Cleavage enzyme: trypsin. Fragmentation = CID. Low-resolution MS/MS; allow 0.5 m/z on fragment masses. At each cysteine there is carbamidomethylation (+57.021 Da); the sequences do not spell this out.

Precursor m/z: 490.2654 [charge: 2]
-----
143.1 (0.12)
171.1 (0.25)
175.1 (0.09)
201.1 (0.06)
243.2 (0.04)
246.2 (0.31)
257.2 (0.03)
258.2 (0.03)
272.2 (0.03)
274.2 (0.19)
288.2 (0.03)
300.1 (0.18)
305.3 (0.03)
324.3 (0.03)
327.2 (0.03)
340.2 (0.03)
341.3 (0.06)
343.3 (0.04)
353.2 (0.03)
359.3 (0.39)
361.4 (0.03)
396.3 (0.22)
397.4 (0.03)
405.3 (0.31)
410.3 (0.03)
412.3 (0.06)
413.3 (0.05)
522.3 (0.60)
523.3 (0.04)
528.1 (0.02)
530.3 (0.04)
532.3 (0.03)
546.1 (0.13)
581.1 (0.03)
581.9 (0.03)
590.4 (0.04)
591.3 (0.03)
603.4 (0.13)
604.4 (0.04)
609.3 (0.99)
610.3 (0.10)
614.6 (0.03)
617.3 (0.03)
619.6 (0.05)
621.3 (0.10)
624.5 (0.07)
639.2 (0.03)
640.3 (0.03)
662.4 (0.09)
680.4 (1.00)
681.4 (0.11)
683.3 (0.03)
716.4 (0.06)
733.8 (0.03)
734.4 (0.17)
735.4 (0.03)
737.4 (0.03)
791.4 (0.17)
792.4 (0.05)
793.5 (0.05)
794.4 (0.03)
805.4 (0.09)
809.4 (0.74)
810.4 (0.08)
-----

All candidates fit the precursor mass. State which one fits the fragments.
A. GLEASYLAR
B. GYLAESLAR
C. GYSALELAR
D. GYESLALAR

The answer is GLEASYLAR, option A.

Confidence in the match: almost certain
What each peak is: y1 = 175.1; y2 = 246.2; y3 = 359.3; y4 = 522.3; y5 = 609.3; y6 = 680.4; y7 = 809.4; y7^2+ = 405.3; b2 = 171.1; b3 = 300.1; b6 = 621.3; b7 = 734.4; b8 = 805.4; y6-18 = 662.4; y7-18 = 791.4; y7-18^2+ = 396.3; b4-18 = 353.2; b6-18 = 603.4; b7-18 = 716.4; a2 = 143.1; a3 = 272.2; y4 13C = 523.3; b6-18 13C = 604.4; y5 13C = 610.3; y6 13C = 681.4; b7 13C = 735.4; y7 13C = 810.4